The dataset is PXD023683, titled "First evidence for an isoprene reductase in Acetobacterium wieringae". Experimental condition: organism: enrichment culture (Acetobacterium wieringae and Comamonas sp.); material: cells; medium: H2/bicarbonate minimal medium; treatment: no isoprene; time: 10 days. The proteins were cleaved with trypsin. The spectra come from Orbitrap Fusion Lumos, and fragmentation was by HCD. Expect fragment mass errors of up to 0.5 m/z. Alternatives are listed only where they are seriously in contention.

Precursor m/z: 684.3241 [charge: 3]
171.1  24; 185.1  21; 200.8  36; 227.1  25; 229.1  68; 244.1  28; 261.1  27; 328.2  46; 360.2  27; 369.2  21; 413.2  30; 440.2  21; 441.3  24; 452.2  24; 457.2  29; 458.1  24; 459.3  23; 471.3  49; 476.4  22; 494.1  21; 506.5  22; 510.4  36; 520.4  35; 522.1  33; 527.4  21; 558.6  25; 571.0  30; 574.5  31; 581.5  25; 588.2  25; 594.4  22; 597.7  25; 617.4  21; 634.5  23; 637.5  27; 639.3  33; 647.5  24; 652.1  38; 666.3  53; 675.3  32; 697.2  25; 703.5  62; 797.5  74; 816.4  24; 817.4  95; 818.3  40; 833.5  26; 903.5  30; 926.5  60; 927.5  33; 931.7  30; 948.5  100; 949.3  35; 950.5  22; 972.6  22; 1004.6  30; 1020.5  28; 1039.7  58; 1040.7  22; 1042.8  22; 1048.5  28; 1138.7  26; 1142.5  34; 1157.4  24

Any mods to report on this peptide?
No modification to report.

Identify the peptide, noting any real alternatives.
#1 AEERSEDMVTSIEDVVNK (prob. 0.99)

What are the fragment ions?
m/z 360.2: y3
m/z 574.5: y5
m/z 703.5: y6
m/z 816.4: y7
m/z 903.5: y8
m/z 1004.6: y9
m/z 817.4: b7
m/z 948.5: b8
m/z 441.3: y4-H2O
m/z 244.1: y2-NH3 or b4^2
m/z 675.3: y12^2 or b12^2
m/z 818.3: b7 iso1
m/z 949.3: b8 iso1

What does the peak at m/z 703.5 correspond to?
At m/z 703.5 the ion is y6, which denotes the last 6 residues (EDVVNK), charge 1+.

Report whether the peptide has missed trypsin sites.
1; cleavage was missed after R4.

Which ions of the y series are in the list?
y3, y5, y6, y7, y8 and y9.

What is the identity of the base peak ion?
Peak at m/z 948.5, assigned b8: the first 8 residues (AEERSEDM), charge 1+.